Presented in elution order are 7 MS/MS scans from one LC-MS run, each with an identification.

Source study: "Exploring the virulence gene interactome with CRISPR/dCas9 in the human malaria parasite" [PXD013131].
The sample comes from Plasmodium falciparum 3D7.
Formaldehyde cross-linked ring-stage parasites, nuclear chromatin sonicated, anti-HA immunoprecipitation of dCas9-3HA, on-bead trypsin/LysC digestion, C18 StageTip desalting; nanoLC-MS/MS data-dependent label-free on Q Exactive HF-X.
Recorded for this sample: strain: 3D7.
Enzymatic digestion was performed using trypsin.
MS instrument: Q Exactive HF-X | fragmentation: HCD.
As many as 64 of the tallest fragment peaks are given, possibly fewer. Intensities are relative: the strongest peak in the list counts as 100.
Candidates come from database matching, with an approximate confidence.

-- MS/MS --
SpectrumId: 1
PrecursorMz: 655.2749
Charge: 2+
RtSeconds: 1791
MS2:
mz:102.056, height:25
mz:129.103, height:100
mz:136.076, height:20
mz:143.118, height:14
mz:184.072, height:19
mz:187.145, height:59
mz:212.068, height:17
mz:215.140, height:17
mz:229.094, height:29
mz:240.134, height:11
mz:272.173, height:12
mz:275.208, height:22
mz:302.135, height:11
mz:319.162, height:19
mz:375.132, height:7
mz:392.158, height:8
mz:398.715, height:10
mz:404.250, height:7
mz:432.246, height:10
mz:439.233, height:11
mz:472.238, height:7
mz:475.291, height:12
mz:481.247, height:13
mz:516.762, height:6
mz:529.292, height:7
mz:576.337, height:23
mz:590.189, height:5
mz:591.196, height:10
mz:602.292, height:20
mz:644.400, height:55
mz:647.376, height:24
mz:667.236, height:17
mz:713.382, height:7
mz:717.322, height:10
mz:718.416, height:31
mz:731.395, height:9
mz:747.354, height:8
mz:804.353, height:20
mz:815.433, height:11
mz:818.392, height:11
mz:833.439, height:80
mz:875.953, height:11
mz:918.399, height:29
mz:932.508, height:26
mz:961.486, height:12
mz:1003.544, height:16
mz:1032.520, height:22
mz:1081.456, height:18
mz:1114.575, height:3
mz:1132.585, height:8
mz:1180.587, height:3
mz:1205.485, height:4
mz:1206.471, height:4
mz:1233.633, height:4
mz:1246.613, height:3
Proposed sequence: NNYNSDYYTR - secure, 99%
Modified residues: none; Matched intensity: 19%; Cleavages seen: 6 of 9; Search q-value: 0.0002
Marked peaks: Imm-Y (136.076); b_2-NH3 (212.068); b_2 (229.094); b_3-NH3 (375.132); b_3 (392.158); y_3 (439.233); y_4 (602.292); y_5 (717.322); y_6 (804.353); y_7 (918.399); y_8 (1081.456)

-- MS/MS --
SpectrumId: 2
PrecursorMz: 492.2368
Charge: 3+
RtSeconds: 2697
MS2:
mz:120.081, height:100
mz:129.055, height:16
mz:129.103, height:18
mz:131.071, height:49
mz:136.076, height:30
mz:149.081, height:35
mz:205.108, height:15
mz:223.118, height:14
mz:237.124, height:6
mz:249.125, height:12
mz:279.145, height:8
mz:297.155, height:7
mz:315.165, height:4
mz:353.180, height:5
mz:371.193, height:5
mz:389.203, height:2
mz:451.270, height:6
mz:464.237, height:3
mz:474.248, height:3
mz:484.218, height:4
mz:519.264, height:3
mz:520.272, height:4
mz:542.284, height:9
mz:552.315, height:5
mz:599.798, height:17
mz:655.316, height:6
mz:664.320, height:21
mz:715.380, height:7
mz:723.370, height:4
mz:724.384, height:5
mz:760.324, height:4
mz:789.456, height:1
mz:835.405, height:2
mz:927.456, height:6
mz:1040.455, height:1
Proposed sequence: FEDRPDYTYLR - secure, 99%
Modified residues: none; Matched intensity: 53%; Cleavages seen: 7 of 10; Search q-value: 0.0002
Marked peaks: Imm-F (120.081); Imm-Y (136.076); a_2 (249.125); y_3 (451.270); y_7++ (464.237); DRPD internal (484.218); y_8++ (542.284); y_4 (552.315); y_9++ (599.798); y_10-H2O++ (655.316); y_10++ (664.320); y_5 (715.380); b_6 (760.324); y_7 (927.456)

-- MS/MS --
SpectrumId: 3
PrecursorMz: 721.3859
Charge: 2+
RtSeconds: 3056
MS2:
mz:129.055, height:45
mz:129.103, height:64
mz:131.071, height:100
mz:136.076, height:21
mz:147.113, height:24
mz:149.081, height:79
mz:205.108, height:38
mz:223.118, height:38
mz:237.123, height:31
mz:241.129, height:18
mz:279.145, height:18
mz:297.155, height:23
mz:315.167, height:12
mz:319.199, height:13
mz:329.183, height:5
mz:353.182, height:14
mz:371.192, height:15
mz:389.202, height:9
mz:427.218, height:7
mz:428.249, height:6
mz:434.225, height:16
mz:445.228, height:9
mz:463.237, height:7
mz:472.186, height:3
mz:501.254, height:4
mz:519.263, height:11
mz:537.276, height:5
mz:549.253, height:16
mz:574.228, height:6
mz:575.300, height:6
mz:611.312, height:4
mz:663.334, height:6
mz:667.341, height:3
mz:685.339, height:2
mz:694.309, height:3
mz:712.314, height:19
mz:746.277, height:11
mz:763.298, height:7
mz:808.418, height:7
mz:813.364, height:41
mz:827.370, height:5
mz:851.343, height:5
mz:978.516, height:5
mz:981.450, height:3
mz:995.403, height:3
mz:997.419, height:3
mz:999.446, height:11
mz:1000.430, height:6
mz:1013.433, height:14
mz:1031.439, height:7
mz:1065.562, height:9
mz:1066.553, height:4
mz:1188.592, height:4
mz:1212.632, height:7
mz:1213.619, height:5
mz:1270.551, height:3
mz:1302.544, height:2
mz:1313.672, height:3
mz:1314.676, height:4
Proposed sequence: KTFSGIGFNLTEK - probable, 90%
Modified residues: none; Matched intensity: 15%; Cleavages seen: 6 of 12; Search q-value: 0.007
Marked peaks: y_1-H2O (129.103); y_1 (147.113); b_11-NH3++ (575.300); y_7 (808.418); y_9 (978.516); b_10 (1065.562); y_11 (1212.632); y_12 (1313.672); y_12 isotope (1314.676)

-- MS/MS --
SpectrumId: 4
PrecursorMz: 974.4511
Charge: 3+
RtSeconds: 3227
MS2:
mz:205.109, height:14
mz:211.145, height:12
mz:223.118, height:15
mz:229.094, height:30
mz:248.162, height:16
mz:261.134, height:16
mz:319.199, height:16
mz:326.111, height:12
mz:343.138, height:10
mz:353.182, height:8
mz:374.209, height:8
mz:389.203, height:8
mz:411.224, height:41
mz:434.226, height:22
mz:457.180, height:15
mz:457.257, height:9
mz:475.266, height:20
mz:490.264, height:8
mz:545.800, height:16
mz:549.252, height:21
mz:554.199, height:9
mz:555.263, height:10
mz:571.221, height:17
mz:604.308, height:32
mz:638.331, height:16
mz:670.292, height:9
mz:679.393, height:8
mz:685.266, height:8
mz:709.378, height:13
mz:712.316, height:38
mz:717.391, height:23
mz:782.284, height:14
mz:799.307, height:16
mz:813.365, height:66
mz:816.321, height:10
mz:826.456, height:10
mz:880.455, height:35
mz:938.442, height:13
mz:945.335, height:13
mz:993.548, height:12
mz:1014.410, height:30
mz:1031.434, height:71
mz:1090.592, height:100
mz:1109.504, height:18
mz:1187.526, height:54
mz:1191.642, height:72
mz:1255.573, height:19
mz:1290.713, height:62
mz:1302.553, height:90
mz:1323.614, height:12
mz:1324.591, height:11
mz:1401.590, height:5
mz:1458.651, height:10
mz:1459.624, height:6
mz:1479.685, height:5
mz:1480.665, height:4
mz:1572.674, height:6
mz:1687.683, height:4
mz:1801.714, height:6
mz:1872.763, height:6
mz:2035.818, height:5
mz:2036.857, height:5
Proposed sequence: NNNNNNNYNNNNNVVTPLYINNQTK - secure, 99%
Modified residues: none; Matched intensity: 41%; Cleavages seen: 15 of 24; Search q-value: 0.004
Marked peaks: PL internal (211.145); b_2 (229.094); y_2 (248.162); b_3-NH3 (326.111); b_3 (343.138); PLY internal (374.209); b_4 (457.180); y_4 (490.264); y_9++ (545.800); b_5-NH3 (554.199); b_5 (571.221); y_5 (604.308); b_6 (685.266); y_6 (717.391); b_7-NH3 (782.284); b_7 (799.307); y_7 (880.455); y_8 (993.548); y_9 (1090.592); y_10 (1191.642); y_11 (1290.713)

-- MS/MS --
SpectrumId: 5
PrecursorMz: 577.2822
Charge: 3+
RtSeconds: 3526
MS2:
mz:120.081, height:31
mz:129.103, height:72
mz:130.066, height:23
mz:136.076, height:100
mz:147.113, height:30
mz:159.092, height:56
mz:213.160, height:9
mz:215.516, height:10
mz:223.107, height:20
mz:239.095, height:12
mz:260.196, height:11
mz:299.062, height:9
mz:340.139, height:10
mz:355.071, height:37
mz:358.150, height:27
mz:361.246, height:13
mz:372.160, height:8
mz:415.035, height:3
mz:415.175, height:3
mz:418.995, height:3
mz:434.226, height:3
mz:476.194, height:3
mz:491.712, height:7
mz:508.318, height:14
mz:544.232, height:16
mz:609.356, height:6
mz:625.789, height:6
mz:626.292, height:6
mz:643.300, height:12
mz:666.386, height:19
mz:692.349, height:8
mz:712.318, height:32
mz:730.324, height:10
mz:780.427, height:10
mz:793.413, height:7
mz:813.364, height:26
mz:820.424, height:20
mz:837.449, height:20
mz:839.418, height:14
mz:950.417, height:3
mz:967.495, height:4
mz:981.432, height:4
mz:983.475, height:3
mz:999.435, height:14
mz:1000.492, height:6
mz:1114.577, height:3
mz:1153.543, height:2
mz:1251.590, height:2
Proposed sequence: GYHWVSYGNGTFTLK - secure, 99%
Modified residues: none; Matched intensity: 67%; Cleavages seen: 12 of 14; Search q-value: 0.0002
Marked peaks: Imm-F (120.081); y_1-H2O (129.103); Imm-Y (136.076); y_1 (147.113); Imm-W (159.092); y_2 (260.196); b_3-H2O (340.139); b_3 (358.150); y_3 (361.246); y_4 (508.318); b_4 (544.232); y_5 (609.356); b_5 (643.300); y_6 (666.386); b_6-H2O (712.318); b_6 (730.324); y_7 (780.427); y_8-NH3 (820.424); y_8 (837.449); b_8 (950.417); y_9-NH3 (983.475)

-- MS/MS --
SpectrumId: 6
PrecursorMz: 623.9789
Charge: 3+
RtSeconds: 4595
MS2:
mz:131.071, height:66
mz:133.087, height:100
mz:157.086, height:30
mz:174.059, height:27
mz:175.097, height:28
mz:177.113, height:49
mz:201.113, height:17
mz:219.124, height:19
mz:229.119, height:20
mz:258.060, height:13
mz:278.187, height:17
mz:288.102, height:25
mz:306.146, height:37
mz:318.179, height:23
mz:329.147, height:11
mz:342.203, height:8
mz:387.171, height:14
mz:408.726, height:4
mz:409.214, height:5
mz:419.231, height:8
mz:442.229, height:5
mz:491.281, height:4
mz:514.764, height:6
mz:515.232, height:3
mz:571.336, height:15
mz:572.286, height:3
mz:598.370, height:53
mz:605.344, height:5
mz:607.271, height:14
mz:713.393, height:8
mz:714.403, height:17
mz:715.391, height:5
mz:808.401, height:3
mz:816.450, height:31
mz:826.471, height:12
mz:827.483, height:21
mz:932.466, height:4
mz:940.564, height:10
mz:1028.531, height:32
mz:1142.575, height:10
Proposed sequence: (ac)-MNVDLLNPDPVEESKK - probable, 90%
Modified residues: acetylation on the N-terminus; Matched intensity: 20%; Cleavages seen: 7 of 15; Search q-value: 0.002
Marked peaks: b_1 (174.059); b_2 (288.102); b_3 (387.171); y_7++ (408.726); y_4 (491.281); y_9++ (514.764); y_7 (816.450); y_9 (1028.531); y_10 (1142.575)

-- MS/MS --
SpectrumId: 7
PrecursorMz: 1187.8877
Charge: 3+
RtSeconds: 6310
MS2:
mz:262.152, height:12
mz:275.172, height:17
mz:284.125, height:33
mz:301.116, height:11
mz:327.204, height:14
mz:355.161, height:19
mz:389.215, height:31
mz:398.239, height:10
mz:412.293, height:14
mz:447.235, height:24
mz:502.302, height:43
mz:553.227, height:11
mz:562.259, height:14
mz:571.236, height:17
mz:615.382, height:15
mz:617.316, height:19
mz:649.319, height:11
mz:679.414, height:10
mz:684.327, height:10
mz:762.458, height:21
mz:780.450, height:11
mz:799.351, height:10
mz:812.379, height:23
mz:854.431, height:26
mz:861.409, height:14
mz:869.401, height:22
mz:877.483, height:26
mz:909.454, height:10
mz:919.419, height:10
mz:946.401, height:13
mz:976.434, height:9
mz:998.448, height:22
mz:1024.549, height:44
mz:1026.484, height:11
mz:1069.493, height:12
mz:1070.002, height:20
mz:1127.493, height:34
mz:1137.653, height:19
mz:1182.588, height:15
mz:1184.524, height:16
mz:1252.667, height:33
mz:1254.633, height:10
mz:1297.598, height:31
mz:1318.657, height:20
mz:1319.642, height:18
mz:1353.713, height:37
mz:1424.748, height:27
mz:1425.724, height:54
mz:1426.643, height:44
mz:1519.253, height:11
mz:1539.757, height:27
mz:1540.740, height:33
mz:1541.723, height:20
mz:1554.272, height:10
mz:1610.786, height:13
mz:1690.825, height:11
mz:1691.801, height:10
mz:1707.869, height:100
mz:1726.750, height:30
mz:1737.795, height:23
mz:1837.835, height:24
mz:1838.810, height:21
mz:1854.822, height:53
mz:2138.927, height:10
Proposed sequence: KLYDEYGEEGLENGEQPADATDLFDFILNAGK - secure, 99%
Modified residues: none; Matched intensity: 62%; Cleavages seen: 23 of 31; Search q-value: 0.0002
Marked peaks: y_3 (275.172); PAD internal (284.125); ENG internal (301.116); EQP internal (355.161); y_4 (389.215); y_5 (502.302); PADATD internal (571.236); y_6 (615.382); b_5 (649.319); y_7 (762.458); b_14++ (799.351); b_6 (812.379); y_16++ (854.431); b_7 (869.401); y_8 (877.483); y_17-H2O++ (909.454); b_17++ (976.434); b_8 (998.448); y_9 (1024.549); b_9 (1127.493); b_10 (1184.524); y_11 (1252.667); b_11 (1297.598); y_12 (1353.713); y_13 (1424.748); b_12 (1426.643); y_14 (1539.757); y_15 (1610.786); y_16-NH3 (1690.825); y_16 (1707.869); b_15 (1726.750); b_16 (1854.822)